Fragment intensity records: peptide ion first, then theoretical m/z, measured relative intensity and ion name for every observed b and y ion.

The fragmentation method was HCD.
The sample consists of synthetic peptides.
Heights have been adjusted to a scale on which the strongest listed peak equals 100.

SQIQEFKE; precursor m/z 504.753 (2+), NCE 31
148.060;8 y1
216.098;100 b2
276.155;28 y2
329.182;8 b3
397.208;4 y6^2
423.224;28 y3
552.266;19 y4
586.283;4 b5
680.325;27 y5
793.409;56 y6

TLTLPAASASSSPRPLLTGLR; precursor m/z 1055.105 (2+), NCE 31
175.119;91 y1
215.139;71 b2
316.187;100 b3
345.224;13 y3
429.271;7 b4
446.272;12 y4
526.324;4 b5
555.343;4 y10^2
559.356;4 y5
598.859;5 y11^2
642.375;5 y12^2
677.894;6 y13^2
721.410;5 y14^2
769.493;43 y7
826.467;6 b9
832.473;23 b17^2
840.973;30 y17^2
897.515;11 y18^2
948.039;6 y19^2
1022.647;6 y9
1340.717;7 b14
1663.938;30 b17

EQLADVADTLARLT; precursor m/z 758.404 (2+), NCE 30
120.066;4 y1
258.108;68 b2
371.193;24 b3
389.251;14 y3
442.230;5 b4
460.288;17 y4
557.257;6 b5
573.372;12 y5
656.325;5 b6
674.420;31 y6
789.446;45 y7
860.484;100 y8
959.552;40 y9
1074.579;69 y10
1145.616;62 y11
1258.700;41 y12

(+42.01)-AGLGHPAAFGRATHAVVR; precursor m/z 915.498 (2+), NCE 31
175.119;100 y1
274.187;13 y2
284.160;15 b3
341.182;13 b4
373.256;7 y3
444.293;13 y4
478.241;90 b5
575.294;6 b6
581.352;11 y5
625.325;4 b13^2
646.331;14 b7
676.881;56 y13^2
682.399;9 y6
693.855;16 b14^2
717.368;13 b8
729.373;46 b15^2
745.410;19 y14^2
753.437;16 y7
773.921;13 y15^2
778.908;49 b16^2
828.442;31 b17^2
858.974;9 y17^2
864.436;8 b9
966.559;5 y9
1077.559;7 b11
1249.644;7 b13
1352.755;20 y13
1655.876;20 b17

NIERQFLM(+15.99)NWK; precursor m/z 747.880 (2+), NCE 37
147.113;73 y1
228.134;31 b2
333.192;81 y2
357.177;5 b3
394.706;11 b6^2
447.235;34 y3
451.248;11 b7^2
513.278;33 b4
524.766;4 b8^2
594.270;12 y4
634.316;9 y9^2
641.337;29 b5
707.354;35 y5
788.405;74 b6
854.423;5 y6
901.489;100 b7
1048.524;29 b8
1138.583;4 y8
1162.567;39 b9
1267.625;9 y9

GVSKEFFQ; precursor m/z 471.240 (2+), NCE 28
147.076;58 y1
157.097;34 b2
244.129;3 b3
294.145;16 y2
441.213;5 y3
501.267;10 b5
648.335;37 b6
785.383;100 y6
795.404;34 b7

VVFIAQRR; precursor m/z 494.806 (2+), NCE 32
175.119;100 y1
199.144;78 b2
322.204;11 y5^2
331.220;4 y2
346.213;30 b3
395.738;73 y6^2
445.272;54 y7^2
459.297;13 b4
530.316;32 y4
643.400;23 y5
790.468;49 y6
814.493;14 b7
889.537;6 y7

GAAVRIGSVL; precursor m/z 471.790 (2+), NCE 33
129.066;34 b2
132.102;69 y1
200.103;19 b3
231.170;13 y2
299.171;3 b4
356.709;2 b8^2
406.243;1 b9^2
455.272;22 b5
488.308;2 y5
568.357;6 b6
625.378;12 b7
644.409;39 y6
712.410;100 b8
743.477;41 y7
811.478;60 b9
814.515;75 y8

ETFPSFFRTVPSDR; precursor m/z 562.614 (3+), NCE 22
175.119;1 y1
231.098;5 b2
237.619;5 y4^2
378.166;1 b3
415.728;2 y7^2
474.231;34 y4
489.262;6 y8^2
562.796;8 y9^2
606.312;18 y10^2
606.806;11 b10^2
654.838;100 y11^2
655.332;64 b11^2
728.373;27 y12^2
778.896;2 y13^2

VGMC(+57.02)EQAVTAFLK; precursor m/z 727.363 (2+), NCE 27
147.113;44 y1
157.097;11 b2
260.197;40 y2
288.138;13 b3
407.265;35 y3
448.168;20 b4
478.302;31 y4
577.211;10 b5
579.350;72 y5
583.797;87 y10^2
649.318;49 y11^2
677.828;11 y12^2
678.419;43 y6
749.456;87 y7
776.307;17 b7
875.375;13 b8
877.514;90 y8
1006.557;100 y9
1047.460;10 b10
1166.587;79 y10
1194.528;10 b11
1307.612;7 b12
1354.649;26 y12

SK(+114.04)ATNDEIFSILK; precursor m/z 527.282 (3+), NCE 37
147.113;36 y1
187.144;3 y3^2
260.197;46 y2
304.194;3 y5^2
330.177;66 b2
366.170;4 b6^2
373.281;16 y3
401.214;19 b3
460.313;40 y4
502.262;9 b4
607.381;100 y5
616.305;9 b5
720.465;42 y6
731.332;24 b6
849.508;7 y7
860.374;22 b7
964.535;3 y8